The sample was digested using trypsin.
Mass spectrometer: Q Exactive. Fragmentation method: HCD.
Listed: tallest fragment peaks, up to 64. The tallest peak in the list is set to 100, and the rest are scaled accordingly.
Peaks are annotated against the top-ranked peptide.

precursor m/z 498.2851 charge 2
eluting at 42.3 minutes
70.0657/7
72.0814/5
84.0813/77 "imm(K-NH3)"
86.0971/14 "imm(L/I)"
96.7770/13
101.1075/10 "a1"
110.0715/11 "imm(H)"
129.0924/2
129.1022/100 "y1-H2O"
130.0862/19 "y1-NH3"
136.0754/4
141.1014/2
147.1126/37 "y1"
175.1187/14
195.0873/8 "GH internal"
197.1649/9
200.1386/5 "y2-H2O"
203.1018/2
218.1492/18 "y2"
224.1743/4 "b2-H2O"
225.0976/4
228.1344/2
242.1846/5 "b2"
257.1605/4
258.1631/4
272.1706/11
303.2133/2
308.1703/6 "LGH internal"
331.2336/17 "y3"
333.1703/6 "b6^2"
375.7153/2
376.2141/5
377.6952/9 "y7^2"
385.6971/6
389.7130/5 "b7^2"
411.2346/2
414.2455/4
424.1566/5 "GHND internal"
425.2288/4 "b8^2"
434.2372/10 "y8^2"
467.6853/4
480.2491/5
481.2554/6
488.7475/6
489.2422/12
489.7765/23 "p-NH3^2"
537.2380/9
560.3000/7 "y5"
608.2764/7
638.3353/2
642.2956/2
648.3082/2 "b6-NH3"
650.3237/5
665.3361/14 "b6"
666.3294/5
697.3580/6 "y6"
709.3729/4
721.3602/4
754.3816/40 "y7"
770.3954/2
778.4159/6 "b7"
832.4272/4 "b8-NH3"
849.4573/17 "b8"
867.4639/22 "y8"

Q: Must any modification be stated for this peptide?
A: None to report.

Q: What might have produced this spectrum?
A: KLGHNDLAK
Probability correct: 0.99
Close rivals: none in contention

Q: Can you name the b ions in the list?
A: b2, b6, b7 and b8.

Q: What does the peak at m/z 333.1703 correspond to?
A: m/z 333.1703 is due to b6^2, that is, the first 6 residues (KLGHND), charge 2+.

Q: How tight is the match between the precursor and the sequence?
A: Error -0.3 ppm vs. calculated m/z 498.2853.

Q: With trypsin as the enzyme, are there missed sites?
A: Missed cleavages: 1; C-terminal to K1.